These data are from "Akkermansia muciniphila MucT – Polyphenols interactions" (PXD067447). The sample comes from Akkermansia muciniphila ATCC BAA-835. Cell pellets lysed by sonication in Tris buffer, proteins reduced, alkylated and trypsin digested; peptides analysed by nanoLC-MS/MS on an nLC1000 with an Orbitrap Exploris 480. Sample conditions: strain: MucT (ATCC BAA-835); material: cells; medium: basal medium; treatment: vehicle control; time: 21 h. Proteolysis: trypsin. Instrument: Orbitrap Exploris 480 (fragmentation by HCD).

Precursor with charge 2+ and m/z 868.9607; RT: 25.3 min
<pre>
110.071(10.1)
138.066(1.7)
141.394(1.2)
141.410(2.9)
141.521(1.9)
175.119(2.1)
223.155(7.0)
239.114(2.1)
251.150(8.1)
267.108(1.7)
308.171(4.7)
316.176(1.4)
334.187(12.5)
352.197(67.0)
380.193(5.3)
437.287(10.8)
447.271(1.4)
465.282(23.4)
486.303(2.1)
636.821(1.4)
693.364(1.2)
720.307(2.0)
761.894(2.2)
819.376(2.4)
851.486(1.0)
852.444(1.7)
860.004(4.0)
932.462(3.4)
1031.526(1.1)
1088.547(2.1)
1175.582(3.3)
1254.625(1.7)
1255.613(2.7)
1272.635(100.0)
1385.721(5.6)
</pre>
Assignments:
y1 +R: 175.119
y6: 720.307
y7 +V: 819.376
y8 +I: 932.462
y9 +V: 1031.526
y10 +G: 1088.547
y11 +S: 1175.582
y12 +P: 1272.635
y12 2+: 636.821
y13 +I: 1385.721
y13 2+: 693.364
y14 2+ +H: 761.894
b3 +ITH: 352.197
b4 +I: 465.282
y12-H2O: 1254.625
y12-NH3: 1255.613
b3-H2O: 334.187
b4-H2O: 447.271
a4: 437.287
internal HI-CO: 223.155
internal TH: 239.114
internal HI: 251.150
imm(H): 110.071
Proposed peptide: ITHIPSGVIVACQNER, 0.99
Mods: none | Molecular formula: C74H125N23O23S | Theoretical neutral mass: 1735.9039 Da | Precursor error: +1.7 ppm | Share of listed intensity explained: 90% | Protein: Peptide chain release factor 2 (prfB, B2UMD9) | Position in protein: 223-238 | Organism: Akkermansia muciniphila | Neutral mass: 1735.907 Da